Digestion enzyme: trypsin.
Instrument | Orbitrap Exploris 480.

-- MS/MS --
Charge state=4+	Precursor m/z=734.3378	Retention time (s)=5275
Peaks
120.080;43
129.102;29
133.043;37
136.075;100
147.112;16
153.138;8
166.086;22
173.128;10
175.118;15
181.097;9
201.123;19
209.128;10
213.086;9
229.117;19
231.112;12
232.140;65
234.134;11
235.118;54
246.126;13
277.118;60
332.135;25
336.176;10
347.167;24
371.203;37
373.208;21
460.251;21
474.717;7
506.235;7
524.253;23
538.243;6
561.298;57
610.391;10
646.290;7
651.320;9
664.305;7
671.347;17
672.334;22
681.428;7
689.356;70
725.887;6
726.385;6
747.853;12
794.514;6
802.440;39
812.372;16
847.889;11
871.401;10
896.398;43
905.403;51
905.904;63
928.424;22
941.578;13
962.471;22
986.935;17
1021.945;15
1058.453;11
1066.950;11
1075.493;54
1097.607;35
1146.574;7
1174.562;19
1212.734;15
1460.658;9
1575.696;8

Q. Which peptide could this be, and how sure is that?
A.
- HPDGVASVSFRDPEEADYC(cam)IQTLDGR, probability 99%

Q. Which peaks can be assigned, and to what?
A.
  120.080 immonium F
  133.043 immonium C(cam)
  136.075 immonium Y
  175.118 y1
  201.123 LD-CO internal
  213.086 PD internal
  229.117 LD internal
  232.140 y2
  235.118 b2
  332.135 b3-H2O
  336.176 y6-H2O^2
  347.167 y3
  460.251 y4
  506.235 b5
  561.298 y5
  646.290 b7-H2O
  664.305 b7
  671.347 y6-H2O
  672.334 y6-NH3
  689.356 y6
  747.853 b14^2
  802.440 y7
  812.372 b15^2
  847.889 b16^2
  896.398 b17-H2O^2
  905.403 b17^2
  905.904 b17^2 iso1
  962.471 y8
  986.935 b18^2
  1066.950 b19^2
Apparently also in the isolation window: KQGTIFLAGPPLVK, charge 2, m/z 734.95; its peaks: y1 147.112, y6 610.391, y7 681.428, y8 794.514, y9 941.578, y12 1212.734